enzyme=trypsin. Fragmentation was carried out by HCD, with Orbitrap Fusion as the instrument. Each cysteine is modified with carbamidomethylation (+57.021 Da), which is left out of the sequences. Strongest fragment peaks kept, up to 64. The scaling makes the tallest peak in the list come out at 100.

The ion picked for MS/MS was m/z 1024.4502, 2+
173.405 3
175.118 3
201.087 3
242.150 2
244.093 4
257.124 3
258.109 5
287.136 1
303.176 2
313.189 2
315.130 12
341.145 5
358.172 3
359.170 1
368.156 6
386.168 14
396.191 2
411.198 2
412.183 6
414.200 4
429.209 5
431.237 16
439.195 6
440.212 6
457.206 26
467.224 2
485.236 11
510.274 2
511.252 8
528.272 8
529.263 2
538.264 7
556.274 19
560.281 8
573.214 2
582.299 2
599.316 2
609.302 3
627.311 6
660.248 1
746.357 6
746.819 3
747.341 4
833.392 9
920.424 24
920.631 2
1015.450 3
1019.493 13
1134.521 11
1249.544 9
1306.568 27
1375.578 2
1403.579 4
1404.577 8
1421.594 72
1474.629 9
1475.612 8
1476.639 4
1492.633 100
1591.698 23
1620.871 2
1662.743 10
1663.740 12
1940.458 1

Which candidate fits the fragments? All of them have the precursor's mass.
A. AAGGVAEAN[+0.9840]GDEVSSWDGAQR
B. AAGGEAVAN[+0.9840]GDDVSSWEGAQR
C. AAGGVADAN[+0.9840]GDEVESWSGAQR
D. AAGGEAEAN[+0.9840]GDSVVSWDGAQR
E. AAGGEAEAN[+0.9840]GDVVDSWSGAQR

AAGGEAVAN[+0.9840]GDDVSSWEGAQR (B). The b and y ion matches total 12 for A, 21 for B, 6 for C, 8 for D and 8 for E.

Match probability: 0.99
Peak labels: 1492.633 -> y14+ | 1421.594 -> y13+ | 1306.568 -> y12+ | 457.206 -> b6+ | 920.424 -> y8+ | 1591.698 -> y15+ | 556.274 -> b7+ | 431.237 -> y4+ | 386.168 -> b5+ | 1019.493 -> y9+ | 315.130 -> AGGE internal | 1663.740 -> y16+ 13C | 1134.521 -> y10+ | 1662.743 -> y16+ | 1474.629 -> y14-H2O+ | 1249.544 -> y11+ | 833.392 -> y7+ | 1475.612 -> y14-NH3+ | 560.281 -> y5+ | 1404.577 -> y13-NH3+ | 538.264 -> b7-H2O+ | 439.195 -> b6-H2O+ | 746.357 -> y6+ | 368.156 -> b5-H2O+ | 627.311 -> b8+ | 429.209 -> a6+ | 258.109 -> GEA internal | 244.093 -> GGE internal | 1403.579 -> y13-H2O+ | 1015.450 -> parent-H2O++ | 358.172 -> a5+ | 175.118 -> y1+ | 746.819 -> y14++ | 201.087 -> EA internal | 257.124 -> b4+ | 609.302 -> b8-H2O+ | 599.316 -> a8+ | 303.176 -> y2+ | 242.150 -> AVA internal